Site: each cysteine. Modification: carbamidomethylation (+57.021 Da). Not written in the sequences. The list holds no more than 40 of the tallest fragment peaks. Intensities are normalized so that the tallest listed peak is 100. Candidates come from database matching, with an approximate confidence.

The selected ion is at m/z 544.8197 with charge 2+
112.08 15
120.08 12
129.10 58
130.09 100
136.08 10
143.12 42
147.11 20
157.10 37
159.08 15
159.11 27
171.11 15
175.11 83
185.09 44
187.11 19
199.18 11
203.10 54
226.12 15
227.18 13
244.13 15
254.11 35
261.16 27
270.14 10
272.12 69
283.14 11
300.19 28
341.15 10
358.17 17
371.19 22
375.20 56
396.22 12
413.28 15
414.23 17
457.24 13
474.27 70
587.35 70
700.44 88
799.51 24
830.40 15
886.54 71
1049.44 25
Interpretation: TTSVLIVNNK (0.99)
Chemical formula: C47H85N13O16 | Precursor mass error: +1.0 ppm | Matched intensity: 77% | Source protein: Glycine N-methyltransferase (GNMT, Q14749) | Position in protein: 206-215 | Order taken from the database: none
What each peak is: 129.10: y1-H2O+, 130.09: y1-NH3+, 147.11: y1+, 159.11: int(SV-CO), 175.11: a2+, 185.09: b2-H2O+, 187.11: int(SV), 199.18: int(LI-CO), 203.10: b2+, 227.18: int(LI), 244.13: y2-NH3+, 261.16: y2+, 272.12: b3-H2O+, 300.19: int(SVL), 358.17: y3-NH3+, 371.19: b4-H2O+, 375.20: y3+, 413.28: int(SVLI), 457.24: y4-NH3+, 474.27: y4+, 587.35: y5+, 700.44: y6+, 799.51: y7+, 886.54: y8+

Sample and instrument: Sample organism: Homo sapiens. Conditions of this sample: method: Q Exactive, LC-MS/MS. Tandem mass spectra were obtained by HCD.